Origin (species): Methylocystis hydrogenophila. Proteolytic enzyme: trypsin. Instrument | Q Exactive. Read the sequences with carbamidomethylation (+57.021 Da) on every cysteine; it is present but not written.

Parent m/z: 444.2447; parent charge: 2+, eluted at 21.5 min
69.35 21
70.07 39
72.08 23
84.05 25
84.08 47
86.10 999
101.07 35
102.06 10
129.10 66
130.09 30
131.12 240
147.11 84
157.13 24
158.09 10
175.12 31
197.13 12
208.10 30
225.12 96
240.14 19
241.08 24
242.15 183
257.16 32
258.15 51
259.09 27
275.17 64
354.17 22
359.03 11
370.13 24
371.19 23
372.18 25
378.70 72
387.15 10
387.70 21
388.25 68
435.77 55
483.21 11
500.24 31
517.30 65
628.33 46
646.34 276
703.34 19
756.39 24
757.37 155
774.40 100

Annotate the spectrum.
84.05: E-18 immonium
84.08: K-17 immonium
86.10: L/I immonium
101.07: Q immonium
102.06: E immonium
129.10: y1-18
130.09: y1-17
147.11: y1
225.12: b2-17
241.08: internal EE-18
242.15: b2
257.16: y2-18
258.15: y2-17
259.09: internal EE
275.17: y2
354.17: b3-17
371.19: b3
372.18: internal EEL
378.70: y6-18(2+)
387.15: internal QEE
387.70: y6(2+)
388.25: y3
483.21: b4-17
500.24: b4
517.30: y4
628.33: y5-18
646.34: y5
756.39: y6-18
757.37: y6-17
774.40: y6

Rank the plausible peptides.
- LQEELQK (high)

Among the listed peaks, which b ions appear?
b2, b3 and b4.

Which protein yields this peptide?
Invasion associated locus B family protein (LMG27198_04330, A0A9W6GRB0, Methylocystis echinoides), residues 217 to 223; it is shared, with other genes numbering 2.

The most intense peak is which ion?
m/z 86.10 represents L/I immonium, namely the immonium ion of leucine or isoleucine.

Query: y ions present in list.
y1, y2, y3, y4, y5 and y6.